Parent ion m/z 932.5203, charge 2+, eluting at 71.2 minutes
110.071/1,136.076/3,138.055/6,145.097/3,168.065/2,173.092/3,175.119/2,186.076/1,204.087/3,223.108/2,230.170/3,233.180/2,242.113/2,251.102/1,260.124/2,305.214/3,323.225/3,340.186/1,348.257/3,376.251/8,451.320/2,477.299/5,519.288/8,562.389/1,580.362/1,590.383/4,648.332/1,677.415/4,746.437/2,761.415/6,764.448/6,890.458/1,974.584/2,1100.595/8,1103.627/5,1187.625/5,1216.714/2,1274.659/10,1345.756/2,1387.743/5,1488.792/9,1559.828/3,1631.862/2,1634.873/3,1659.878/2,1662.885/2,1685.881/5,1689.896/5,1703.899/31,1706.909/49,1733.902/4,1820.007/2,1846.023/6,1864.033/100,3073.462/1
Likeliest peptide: (+304.21)-ATISSPLELEGTVSR - 99%
PTMs: a TMTpro tag on the N-terminus | Calculated mass: 1863.0274 Da | Precursor error: -0.7 ppm | Explained intensity: 57% | Bond coverage: 10 of 14 | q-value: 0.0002 | Source protein: BLOC-1-related complex subunit 6 (Borcs6, Q66H43) | Taxon: Rattus norvegicus | Observed mass: 1863.026 Da | Order not shown by the fragments: P6-L7, G11-S14
Peak assignments: 175.12 (y(1) +R), 519.29 (y(5)), 648.33 (y(6) +E), 761.42 (y(7) +L), 890.46 (y(8) +E), 1100.60 (y(10) +PL), 1187.63 (y(11) +S), 1274.66 (y(12) +S), 1387.74 (y(13) +I), 1488.79 (y(14) +T), 376.25 (b(1) +(+304.21)-A), 477.30 (b(2) +T), 590.38 (b(3) +I), 677.42 (b(4) +S), 764.45 (b(5) +S), 974.58 (b(7) +PL), 1103.63 (b(8) +E), 1216.71 (b(9) +L), 1345.76 (b(10) +E), 746.44 (b(5)-H2O), 348.26 (a(1)), 562.39 (a(3)), 1864.03 (prec), 340.19 (internal-PLE), 305.21 (cleaved tag)

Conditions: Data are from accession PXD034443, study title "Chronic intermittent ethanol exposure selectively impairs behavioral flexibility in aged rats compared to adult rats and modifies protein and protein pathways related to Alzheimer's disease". Origin (species): Rattus norvegicus. Conditions of this sample: material: hippocampus; time: aged (70 weeks old at start); tmt mix: ethanol gavage and water gavage rats; fraction: 23. Digestion: trypsin. The experiment used Q Exactive HF as its mass spectrometer.